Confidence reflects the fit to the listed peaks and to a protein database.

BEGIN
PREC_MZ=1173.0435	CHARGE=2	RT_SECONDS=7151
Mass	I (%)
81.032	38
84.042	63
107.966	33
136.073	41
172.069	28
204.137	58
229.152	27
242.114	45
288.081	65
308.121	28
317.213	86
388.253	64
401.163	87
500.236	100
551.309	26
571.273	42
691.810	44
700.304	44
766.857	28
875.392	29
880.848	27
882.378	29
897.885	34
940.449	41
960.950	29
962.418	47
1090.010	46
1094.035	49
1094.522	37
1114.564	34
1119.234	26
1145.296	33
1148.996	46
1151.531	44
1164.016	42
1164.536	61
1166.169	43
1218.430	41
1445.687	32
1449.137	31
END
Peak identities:
136.073 imm. Y
204.137 y2
288.081 b2
317.213 y3
388.253 y4
401.163 b3
500.236 b4
551.309 y5
571.273 b5
700.304 b6
882.378 b8-H2O
897.885 b16++
1094.035 y20++
1164.016 parent-H2O++
1164.536 parent-NH3++
1445.687 y13
Candidates, best first:
- (+43.01)-DELVAEAEDHIDDAVEYAIGK (0.90)
PTMs: carbamylation on the N-terminus; Error: +0.8 ppm; Explained intensity: 49%; Neutral mass: 2344.072 Da

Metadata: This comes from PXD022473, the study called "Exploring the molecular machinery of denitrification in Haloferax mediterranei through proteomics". The specimen is from Haloferax mediterranei ATCC 33500. Sample details: strain: R-4 (ATCC 33500); material: membrane fraction (detergent micelles); genotype: wild type; treatment: anaerobic with 50 mM nitrate (denitrifying); time: 6 days anaerobic incubation; medium: 20% salt water with 0.5% yeast extract; extract: Triton X-100 solubilised membrane proteins; method: reversed-phase peptide LC, positive ESI QTOF, Auto MS/MS. Digested with trypsin. Precursor fragmentation: CID.